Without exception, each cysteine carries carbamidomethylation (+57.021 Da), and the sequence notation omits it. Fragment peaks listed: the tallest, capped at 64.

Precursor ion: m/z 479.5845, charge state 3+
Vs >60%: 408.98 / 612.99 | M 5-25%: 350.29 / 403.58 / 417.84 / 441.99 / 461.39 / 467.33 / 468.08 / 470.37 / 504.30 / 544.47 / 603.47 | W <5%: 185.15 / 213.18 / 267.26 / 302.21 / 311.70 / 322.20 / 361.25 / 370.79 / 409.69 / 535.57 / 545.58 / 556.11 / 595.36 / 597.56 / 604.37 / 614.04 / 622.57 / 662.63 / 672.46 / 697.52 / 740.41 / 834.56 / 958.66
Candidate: IVHEAFHVANSGR (very high)
Modifications: none
Chemical formula: C63H97N21O18
Calculated monoisotopic mass: 1435.7320 Da
Backbone bonds with an ion: 7 of 12
Source protein: Acetolactate synthase (ilvB, A0A0H3K9N7)
Residues: 171-183
Species: Staphylococcus aureus
Observed mass: 1435.732 Da
Marked peaks:
mz,ion
504.30,y5
740.41,y7
370.79,y7^2+
958.66,y9
544.47,y10^2+
612.99,y11^2+
662.63,y12^2+
441.99,y12^3+
213.18,b2
350.29,b3
697.52,b6
834.56,b7
417.84,b7^2+
467.33,b8^2+
535.57,y10-H2O^2+
461.39,b4-H2O
185.15,a2
408.98,y11^3+ or b7-H2O^2+
603.47,y6 or b11^2+

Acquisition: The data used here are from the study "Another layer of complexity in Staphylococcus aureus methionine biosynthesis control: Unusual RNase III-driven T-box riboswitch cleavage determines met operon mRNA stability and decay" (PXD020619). Species sampled: Staphylococcus aureus subsp. aureus str. Newman. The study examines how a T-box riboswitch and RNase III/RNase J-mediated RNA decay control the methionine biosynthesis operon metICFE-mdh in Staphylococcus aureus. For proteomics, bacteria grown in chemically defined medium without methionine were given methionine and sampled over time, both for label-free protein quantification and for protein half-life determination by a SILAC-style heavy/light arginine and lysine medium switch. Conditions of this sample: strain: Newman; material: cells; medium: chemically defined medium without methionine; treatment: methionine addition after methionine deprivation; dose: 10 mM methionine. Proteolytic enzyme: trypsin. Fragment m/z values are accurate only to about 0.5.